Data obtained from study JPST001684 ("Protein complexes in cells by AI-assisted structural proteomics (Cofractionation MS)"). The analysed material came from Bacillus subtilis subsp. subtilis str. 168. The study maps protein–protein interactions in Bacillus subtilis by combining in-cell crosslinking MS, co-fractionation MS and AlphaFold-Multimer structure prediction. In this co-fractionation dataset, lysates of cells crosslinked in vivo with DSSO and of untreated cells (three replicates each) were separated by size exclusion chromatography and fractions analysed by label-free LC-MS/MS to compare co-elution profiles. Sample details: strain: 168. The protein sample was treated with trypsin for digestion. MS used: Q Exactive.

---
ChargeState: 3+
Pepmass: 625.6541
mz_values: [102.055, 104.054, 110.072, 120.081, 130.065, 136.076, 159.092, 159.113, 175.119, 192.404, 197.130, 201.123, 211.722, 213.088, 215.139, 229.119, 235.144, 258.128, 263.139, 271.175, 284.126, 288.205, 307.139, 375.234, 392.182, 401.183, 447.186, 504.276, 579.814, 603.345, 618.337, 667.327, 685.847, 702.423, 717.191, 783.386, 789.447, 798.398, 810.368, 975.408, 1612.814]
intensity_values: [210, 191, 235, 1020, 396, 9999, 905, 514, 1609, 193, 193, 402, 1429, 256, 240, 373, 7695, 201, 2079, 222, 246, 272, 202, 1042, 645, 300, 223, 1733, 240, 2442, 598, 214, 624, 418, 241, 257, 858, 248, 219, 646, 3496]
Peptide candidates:
- YVELPDAYISVVESLR with a sodium ion in place of a proton (+21.982 Da) (unlocalised): highly likely
Precursor neutral mass: 1873.940 Da
Explained peaks:
102.055  imm E
136.076  imm Y
175.119  y1
201.123  internal IS
229.119  internal VE
235.144  a2
263.139  b2
271.175  y2-NH3
288.205  y2
375.234  y3
392.182  b3
504.276  y4
603.345  y5
685.847  y12²⁺
702.423  y6
789.447  y7
798.398  y14-NH3²⁺
810.368  b7
1612.814  y14